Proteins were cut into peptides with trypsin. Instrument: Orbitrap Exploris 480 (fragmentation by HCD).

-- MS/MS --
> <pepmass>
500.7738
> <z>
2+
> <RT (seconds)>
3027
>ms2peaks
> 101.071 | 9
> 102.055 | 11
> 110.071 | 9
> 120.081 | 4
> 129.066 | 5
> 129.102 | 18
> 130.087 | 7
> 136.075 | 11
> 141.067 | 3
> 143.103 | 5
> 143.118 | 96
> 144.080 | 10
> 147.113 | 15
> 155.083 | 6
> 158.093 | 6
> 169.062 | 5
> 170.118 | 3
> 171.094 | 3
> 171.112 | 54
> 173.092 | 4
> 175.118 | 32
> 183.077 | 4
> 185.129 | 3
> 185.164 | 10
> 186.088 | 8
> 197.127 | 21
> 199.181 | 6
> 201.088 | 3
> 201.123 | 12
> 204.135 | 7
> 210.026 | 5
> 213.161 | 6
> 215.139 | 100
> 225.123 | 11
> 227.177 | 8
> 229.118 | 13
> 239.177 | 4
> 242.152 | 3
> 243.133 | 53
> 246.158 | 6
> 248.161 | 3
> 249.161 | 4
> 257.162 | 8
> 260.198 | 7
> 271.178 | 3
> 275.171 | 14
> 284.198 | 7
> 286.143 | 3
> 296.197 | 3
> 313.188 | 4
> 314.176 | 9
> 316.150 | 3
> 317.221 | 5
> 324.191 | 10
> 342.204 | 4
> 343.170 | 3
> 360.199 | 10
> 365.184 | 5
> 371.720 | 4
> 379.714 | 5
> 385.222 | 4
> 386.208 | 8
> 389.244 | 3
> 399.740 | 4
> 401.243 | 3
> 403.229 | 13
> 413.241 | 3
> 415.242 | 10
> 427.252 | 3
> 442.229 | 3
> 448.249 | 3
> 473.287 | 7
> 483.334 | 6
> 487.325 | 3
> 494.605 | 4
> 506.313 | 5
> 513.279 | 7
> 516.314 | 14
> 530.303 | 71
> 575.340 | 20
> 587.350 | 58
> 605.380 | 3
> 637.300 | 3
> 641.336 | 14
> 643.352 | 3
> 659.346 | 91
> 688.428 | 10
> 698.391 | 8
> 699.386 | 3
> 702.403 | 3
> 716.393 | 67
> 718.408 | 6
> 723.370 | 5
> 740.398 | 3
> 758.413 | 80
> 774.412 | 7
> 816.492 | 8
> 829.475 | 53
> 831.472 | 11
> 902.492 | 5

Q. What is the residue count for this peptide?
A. It contains 9 residues.

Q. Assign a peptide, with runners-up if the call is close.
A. EIVEGLNAR (prob. 0.99)

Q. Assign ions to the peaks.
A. 215.139 a(2); 659.346 y(6); 758.413 y(7); 530.303 y(5); 243.133 b(2); 175.118 y(1); 641.336 y(6)-H2O; 225.123 b(2)-H2O; 102.055 a(1); 324.191 b(3)-H2O; 360.199 y(3); 473.287 y(4); 513.279 y(5)-NH3; 246.158 y(2); 158.093 y(1)-NH3; 379.714 y(7)++; 342.204 b(3); 740.398 y(7)-H2O; 343.170 y(3)-NH3; 427.252 y(8)-H2O++
Further peaks fit a co-eluting peptide: AVIEAIQAGK [z=2] - 147.113 y(1); 171.112 b(2); 204.135 y(2); 275.171 y(3); 284.198 b(3); 403.229 y(4); 413.241 b(4); 516.314 y(5); 587.350 y(6); 716.393 y(7); 829.475 y(8)